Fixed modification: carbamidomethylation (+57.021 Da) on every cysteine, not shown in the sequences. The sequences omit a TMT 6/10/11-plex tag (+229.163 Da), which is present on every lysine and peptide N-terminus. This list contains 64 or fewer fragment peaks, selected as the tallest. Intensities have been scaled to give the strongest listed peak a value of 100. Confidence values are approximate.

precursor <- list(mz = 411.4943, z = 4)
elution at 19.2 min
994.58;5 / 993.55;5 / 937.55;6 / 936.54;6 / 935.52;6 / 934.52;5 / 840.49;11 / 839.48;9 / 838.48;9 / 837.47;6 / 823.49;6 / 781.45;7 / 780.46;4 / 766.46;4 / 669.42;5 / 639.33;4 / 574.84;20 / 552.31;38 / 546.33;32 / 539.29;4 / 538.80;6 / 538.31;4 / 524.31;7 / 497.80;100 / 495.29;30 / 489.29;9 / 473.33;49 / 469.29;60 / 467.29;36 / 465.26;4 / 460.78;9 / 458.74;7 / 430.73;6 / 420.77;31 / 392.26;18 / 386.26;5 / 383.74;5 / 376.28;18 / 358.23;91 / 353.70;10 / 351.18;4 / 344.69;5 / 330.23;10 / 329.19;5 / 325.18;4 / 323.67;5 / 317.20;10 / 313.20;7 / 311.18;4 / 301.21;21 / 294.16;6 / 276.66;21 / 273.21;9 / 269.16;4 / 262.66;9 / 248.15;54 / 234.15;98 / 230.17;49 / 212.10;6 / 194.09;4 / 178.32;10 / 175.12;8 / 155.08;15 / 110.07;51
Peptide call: AGHGPGPGPGRPK
ID confidence: almost certain
Monoisotopic mass: 1641.9469 Da
Backbone bonds with an ion: 10 of 12
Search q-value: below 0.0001
Neutral mass: 1641.948 Da
Stretches of unproven order: P9-R11
Annotation:
* 376.28 = y1
* 473.33 = y2
* 392.26 = y5 2+
* 420.77 = y6 2+
* 469.29 = y7 2+
* 313.20 = y7 3+
* 497.80 = y8 2+
* 546.33 = y9 2+
* 574.84 = y10 2+
* 301.21 = b1
* 358.23 = b2
* 495.29 = b3
* 248.15 = b3 2+
* 552.31 = b4
* 276.66 = b4 2+
* 325.18 = b5 2+
* 353.70 = b6 2+
* 430.73 = b8 2+
* 669.42 = y4-NH3
* 383.74 = y5-NH3 2+
* 460.78 = y7-NH3 2+
* 489.29 = y8-NH3 2+
* 344.69 = b6-H2O 2+
* 273.21 = a1
* 330.23 = a2
* 467.29 = a3
* 524.31 = a4
* 155.08 = internal GP
* 212.10 = internal GPG
* 311.18 = internal PGR
* 465.26 = internal PGPGR
* 110.07 = imm(H)
* 230.17 = tag ion

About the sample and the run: The sample is from Homo sapiens. Recorded for this sample: material: cultured cells. The proteins had been digested by trypsin. Run on Orbitrap Fusion Lumos, fragmented with HCD.